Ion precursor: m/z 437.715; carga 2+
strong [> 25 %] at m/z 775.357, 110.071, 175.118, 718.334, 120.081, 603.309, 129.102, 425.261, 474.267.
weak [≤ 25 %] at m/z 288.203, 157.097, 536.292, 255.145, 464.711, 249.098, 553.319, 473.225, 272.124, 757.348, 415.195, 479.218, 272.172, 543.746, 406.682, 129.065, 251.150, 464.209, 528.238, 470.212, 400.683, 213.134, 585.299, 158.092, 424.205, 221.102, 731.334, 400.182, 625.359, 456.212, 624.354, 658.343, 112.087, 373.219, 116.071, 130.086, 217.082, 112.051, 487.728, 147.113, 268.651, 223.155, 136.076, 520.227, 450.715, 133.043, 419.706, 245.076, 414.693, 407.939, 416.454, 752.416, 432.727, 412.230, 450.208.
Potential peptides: {"VGDETTPR": "99%"}
Formula: C35H59N11O15
Theoretical neutral mass: 873.4192 Da
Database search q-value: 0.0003
Precursor neutral mass: 873.415 Da
Peptide ends: one end was not made by the enzyme
Stretches of unproven order: none
Fragment matches: imm(R-NH3) at 112.09, a2 at 129.10, b2 at 157.10, y1-NH3 at 158.09, y1 at 175.12, internal DE-CO at 217.08, internal DE at 245.08, y2-NH3 at 255.15, b3 at 272.12, y2 at 272.17, y3 at 373.22, y4 at 474.27, y5-H2O at 585.30, y5 at 603.31, y6 at 718.33, y7-H2O at 757.35, y7 at 775.36

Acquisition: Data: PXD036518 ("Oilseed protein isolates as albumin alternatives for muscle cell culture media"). Recorded for this sample: organism: Brassica napus; material: rapeseed protein isolate; extract: alkaline extraction, acid precipitation, soluble at pH 7.2, ultrafiltration 3 kDa. Proteins were subjected to digestion with trypsin. Instrument used: Orbitrap Exploris 480. Fragmentation used: HCD.